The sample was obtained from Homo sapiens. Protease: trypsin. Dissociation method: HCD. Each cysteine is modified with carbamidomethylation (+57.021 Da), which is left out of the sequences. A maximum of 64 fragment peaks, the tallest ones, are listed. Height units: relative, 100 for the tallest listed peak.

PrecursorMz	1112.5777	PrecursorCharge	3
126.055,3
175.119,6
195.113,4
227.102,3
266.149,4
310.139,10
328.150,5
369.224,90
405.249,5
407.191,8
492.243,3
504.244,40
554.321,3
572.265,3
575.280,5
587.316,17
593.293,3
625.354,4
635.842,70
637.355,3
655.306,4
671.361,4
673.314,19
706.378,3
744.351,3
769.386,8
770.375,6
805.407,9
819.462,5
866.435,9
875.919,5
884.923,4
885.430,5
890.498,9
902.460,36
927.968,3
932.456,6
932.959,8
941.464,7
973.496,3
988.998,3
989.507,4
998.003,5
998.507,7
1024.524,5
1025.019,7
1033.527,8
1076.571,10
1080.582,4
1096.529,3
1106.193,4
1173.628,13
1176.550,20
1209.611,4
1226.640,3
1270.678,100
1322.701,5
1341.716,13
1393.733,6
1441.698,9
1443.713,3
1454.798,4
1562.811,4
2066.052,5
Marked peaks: [(175.119, "y(1)"), (369.224, "y(3)"), (769.386, "y(7)"), (866.435, "y(8)"), (1076.571, "y(10)"), (1173.628, "y(11)"), (587.316, "y(11)²⁺"), (1270.678, "y(12)"), (635.842, "y(12)²⁺"), (1341.716, "y(13)"), (671.361, "y(13)²⁺"), (1454.798, "y(14)"), (1080.582, "y(21)²⁺"), (572.265, "b(5)"), (673.314, "b(6)"), (1176.550, "b(11)"), (1441.698, "b(14)"), (884.923, "b(17)²⁺"), (941.464, "b(18)²⁺"), (998.003, "b(19)²⁺"), (2066.052, "b(20)"), (1033.527, "b(20)²⁺"), (655.306, "b(6)-H2O"), (875.919, "b(17)-H2O²⁺"), (932.456, "b(18)-H2O²⁺"), (932.959, "b(18)-NH3²⁺"), (988.998, "b(19)-H2O²⁺"), (1024.524, "b(20)-H2O²⁺"), (1025.019, "b(20)-NH3²⁺"), (1226.640, "b(24)-H2O²⁺"), (195.113, "int(PP)"), (227.102, "int(PE)"), (266.149, "int(PPA)"), (310.139, "int(PPD)"), (328.150, "int(ETP)"), (405.249, "int(PPPL)"), (407.191, "int(PPPD)"), (492.243, "int(PPAPE)"), (504.244, "int(PPPPD)"), (554.321, "int(PETLL)"), (575.280, "int(PPDPPA)"), (593.293, "int(PPAPET)"), (625.354, "int(PETLLA)"), (885.430, "b(17)²⁺ iso1"), (989.507, "b(19)-H2O²⁺ iso1"), (998.507, "b(19)²⁺ iso1")]
Plausible peptides:
1) KQDAETPPPPDPPAPETLLAPPPLPSTPDPPR (confidence 90%)
Calculated mass: 3334.7085 Da; Mass error: +0.8 ppm; Matched intensity: 84%; Protein: Proline and serine-rich protein 2 (PROSER2, Q86WR7); Position in protein: 141-172; Taxon: Homo sapiens